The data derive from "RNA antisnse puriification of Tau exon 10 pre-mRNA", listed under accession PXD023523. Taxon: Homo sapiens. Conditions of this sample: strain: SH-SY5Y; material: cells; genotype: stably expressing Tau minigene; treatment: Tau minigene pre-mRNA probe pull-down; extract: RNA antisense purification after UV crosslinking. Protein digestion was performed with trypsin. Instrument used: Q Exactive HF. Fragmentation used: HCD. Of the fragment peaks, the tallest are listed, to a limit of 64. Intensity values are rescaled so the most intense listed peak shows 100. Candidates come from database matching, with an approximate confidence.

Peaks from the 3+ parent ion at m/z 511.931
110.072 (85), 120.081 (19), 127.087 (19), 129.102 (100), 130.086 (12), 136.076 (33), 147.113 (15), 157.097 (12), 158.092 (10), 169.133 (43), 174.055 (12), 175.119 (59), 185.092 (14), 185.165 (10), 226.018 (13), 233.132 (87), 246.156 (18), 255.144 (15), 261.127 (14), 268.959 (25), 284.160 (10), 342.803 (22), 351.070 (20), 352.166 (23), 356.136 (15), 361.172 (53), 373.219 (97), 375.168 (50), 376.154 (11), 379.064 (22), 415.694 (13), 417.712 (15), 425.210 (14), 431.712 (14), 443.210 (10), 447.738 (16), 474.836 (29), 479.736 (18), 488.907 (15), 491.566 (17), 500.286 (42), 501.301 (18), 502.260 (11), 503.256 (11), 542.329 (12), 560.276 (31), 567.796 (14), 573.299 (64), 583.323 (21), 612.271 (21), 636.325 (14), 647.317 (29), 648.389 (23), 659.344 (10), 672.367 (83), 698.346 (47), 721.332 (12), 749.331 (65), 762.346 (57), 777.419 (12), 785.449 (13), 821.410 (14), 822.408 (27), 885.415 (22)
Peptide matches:
1) EDRPGGHIVAETPR (99%)
Modified residues: none | Monoisotopic mass: 1532.7696 Da | Explained intensity: 34% | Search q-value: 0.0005 | Protein: Serine/arginine repetitive matrix protein 3 (SRRM3, A6NNA2) | Position in protein: 105-118 | Precursor neutral mass: 1532.771 Da | Residues whose order the peaks leave open: E1-G6, T12-P13
Labelled peaks: {"y1+": 175.119, "y3+": 373.219, "y4+": 502.260, "y5+": 573.299, "y6+": 672.367, "y7+": 785.449, "b6+": 612.271, "b7+": 749.331, "b7++": 375.168, "b8++": 431.712, "y1-NH3+": 158.092, "y2-NH3+": 255.144, "a7+": 721.332, "imm(H)": 110.072}